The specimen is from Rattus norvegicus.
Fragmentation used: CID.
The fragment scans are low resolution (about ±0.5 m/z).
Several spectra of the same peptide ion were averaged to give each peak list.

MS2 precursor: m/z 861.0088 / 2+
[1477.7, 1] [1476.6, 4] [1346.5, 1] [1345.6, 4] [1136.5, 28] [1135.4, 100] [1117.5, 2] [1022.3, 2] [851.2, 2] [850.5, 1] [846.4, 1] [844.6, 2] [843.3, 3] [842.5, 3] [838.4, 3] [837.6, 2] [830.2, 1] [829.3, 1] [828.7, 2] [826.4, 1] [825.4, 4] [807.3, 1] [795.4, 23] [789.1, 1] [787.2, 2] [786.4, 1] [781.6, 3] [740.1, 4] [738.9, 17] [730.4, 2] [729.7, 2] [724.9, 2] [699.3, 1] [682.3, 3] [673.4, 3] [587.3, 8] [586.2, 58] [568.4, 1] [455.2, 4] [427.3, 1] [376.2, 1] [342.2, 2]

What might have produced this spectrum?
ELTLMALHIIPLMLL
P(correct): 99%

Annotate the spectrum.
455.2  b8++
586.2  y5
587.3  y5 isotope
673.4  b12++
682.3  y6-NH3
699.3  y6
738.9  b13++
795.4  b14++
1117.5  b10-H2O
1135.4  b10
1136.5  b10 isotope
1345.6  b12
1346.5  b12 isotope
1476.6  b13
1477.7  b13 isotope

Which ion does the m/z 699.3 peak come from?
What appears at m/z 699.3 is y6, namely the last 6 residues (IPLMLL), charge 1+.

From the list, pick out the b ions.
b8, b10, b12, b13 and b14.

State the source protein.
NADH-ubiquinone oxidoreductase chain 4 (Mt-nd4, P05508), residues 433 to 447.